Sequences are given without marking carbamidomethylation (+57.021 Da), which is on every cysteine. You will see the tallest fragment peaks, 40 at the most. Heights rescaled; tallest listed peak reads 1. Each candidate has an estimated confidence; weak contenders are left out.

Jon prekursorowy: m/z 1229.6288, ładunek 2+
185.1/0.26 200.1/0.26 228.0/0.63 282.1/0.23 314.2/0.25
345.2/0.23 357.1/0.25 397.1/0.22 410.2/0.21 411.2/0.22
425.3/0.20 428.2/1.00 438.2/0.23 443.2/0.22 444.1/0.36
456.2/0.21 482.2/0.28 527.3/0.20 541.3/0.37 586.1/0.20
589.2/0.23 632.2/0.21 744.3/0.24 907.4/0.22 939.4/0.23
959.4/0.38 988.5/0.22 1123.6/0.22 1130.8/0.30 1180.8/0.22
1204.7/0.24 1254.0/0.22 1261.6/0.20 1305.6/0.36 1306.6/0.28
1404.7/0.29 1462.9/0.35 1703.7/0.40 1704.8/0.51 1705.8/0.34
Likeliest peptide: NLEAIVDPTTVTMEQVESNIVR (90%)
Elemental formula: C104H176N28O38S
Theoretical neutral mass: 2457.2421 Da
Error: +0.4 ppm
Intensity explained: 46%
Cleavages seen: 8 of 21
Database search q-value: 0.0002
Species: Trichodesmium erythraeum
Neutral mass: 2457.243 Da
Order taken from the database: N1-L2, V6-D7, P8-T10, M13-R22
Fragment assignments: b_4 = 428.2, b_2 = 228.0, y_15 M+1 = 1704.8, y_15 = 1703.7, y_17^2+ = 959.4, b_5 = 541.3, y_11 = 1305.6, y_12 = 1404.7, y_11 M+1 = 1306.6, a_2 = 200.1, b_3 = 357.1, y_10 = 1204.7, b_4-17 = 411.2, b_4-18 = 410.2

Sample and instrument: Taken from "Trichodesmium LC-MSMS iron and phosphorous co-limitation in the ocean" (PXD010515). The sample derives from Trichodesmium erythraeum IMS101. Conditions of this sample: strain: IMS101. Proteolysis was carried out with trypsin. Analysis was carried out on Orbitrap Fusion. MS2 resolution: low (0.5 m/z tolerance).